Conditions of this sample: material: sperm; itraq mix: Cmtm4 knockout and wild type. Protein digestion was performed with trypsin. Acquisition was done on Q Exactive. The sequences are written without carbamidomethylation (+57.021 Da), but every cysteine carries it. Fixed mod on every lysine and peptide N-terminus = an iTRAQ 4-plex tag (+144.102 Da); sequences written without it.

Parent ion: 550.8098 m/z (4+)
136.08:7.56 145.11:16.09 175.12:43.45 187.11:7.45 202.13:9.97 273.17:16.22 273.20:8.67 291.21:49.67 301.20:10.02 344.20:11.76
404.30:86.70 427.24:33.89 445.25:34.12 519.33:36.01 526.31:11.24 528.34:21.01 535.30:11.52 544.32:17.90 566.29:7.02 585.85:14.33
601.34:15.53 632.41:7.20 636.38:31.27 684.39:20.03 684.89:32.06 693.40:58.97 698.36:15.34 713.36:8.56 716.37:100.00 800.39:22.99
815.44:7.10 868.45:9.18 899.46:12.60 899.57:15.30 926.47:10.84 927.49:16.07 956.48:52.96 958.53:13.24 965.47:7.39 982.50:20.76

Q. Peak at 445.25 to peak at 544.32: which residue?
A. Gap 99.07: valine (V), residue mass 99.07.

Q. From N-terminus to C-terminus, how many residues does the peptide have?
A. Number of residues: 18.

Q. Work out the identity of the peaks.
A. 291.21: y1; 404.30: y2; 519.33: y3; 632.41: y4; 899.57: y7; 528.34: y8++; 585.85: y9++; 636.38: y10++; 693.40: y11++; 273.17: b1; 344.20: b2; 445.25: b3; 544.32: b4; 601.34: b5; 716.37: b6; 815.44: b7; 273.20: y1-H2O; 684.39: y11-H2O++; 684.89: y11-NH3++; 427.24: b3-H2O; 526.31: b4-H2O; 698.36: b6-H2O; 145.11: cleaved tag

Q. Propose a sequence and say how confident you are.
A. QATVGDVNTDRPGLLDLK
Conf.: 0.99

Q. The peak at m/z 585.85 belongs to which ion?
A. Ion y9++ is the peak at m/z 585.85: the last 9 residues (DRPGLLDLK), charge 2+.

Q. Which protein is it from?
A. Acyl-CoA-binding protein (Dbi, P31786), residues 34 to 51.

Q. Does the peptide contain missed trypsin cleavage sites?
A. None present.

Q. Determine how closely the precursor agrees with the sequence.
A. The calculated value is m/z 550.8098, and the resulting error is -0.1 ppm.